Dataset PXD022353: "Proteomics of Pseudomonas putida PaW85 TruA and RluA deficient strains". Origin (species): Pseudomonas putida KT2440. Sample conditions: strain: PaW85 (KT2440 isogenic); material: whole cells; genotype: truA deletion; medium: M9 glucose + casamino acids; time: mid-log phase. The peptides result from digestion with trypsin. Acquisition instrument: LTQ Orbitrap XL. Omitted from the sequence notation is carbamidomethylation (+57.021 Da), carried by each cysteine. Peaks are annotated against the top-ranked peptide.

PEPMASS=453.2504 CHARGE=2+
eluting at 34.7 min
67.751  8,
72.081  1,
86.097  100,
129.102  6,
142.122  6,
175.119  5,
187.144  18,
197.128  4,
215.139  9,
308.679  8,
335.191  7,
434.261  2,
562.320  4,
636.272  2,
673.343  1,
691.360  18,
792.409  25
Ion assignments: 335.19 [y3 +TSK] | 434.26 [y4 +V] | 562.32 [y5 +Q] | 691.36 [y6 +E] | 792.41 [y7 +T] | 215.14 [b2 +IT] | 129.10 [y1-H2O] | 673.34 [y6-H2O] | 197.13 [b2-H2O] | 187.14 [a2] | 72.08 [imm(V)] | 86.10 [imm(L/I)]
Candidate peptides:
  ITEQVTSK, confident
Modifications: none | Chemical formula: C38H68N10O15 | Precursor error: -0.3 ppm | Intensity explained: 87% | Residues whose order the peaks leave open: T6-K8